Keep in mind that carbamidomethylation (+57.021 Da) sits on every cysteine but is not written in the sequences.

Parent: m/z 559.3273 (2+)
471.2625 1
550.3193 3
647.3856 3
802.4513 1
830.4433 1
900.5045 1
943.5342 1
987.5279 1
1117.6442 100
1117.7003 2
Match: LSNRPYVIR (probable)
Calculated monoisotopic mass: 1116.6404 Da
Share of listed intensity explained: 98%
Cleavages seen: 3 of 8
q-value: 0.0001
From protein: Uncharacterized protein (Amuc_0126, B2ULS6)
Residues: 656-664
Order not fixed by the main ion series: L1-R4, P5-V7
Fragment assignments: y5 at 647.3856 | b4 at 471.2625 | b7 at 830.4433 | b8 at 943.5342 | y7-NH3 at 900.5045 | y8-NH3 at 987.5279 | a7 at 802.4513 | p-H2O^2+ at 550.3193 | p at 1117.6442

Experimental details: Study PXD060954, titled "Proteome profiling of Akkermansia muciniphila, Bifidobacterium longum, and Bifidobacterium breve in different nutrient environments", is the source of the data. Sample origin: Akkermansia muciniphila ATCC BAA-835. Sample conditions: strain: ATCC BAA-835; treatment: monoculture; medium: BHI base medium; material: cell pellet; time: 24 h. Peptides were produced with trypsin as the protease. Data acquired on timsTOF Pro.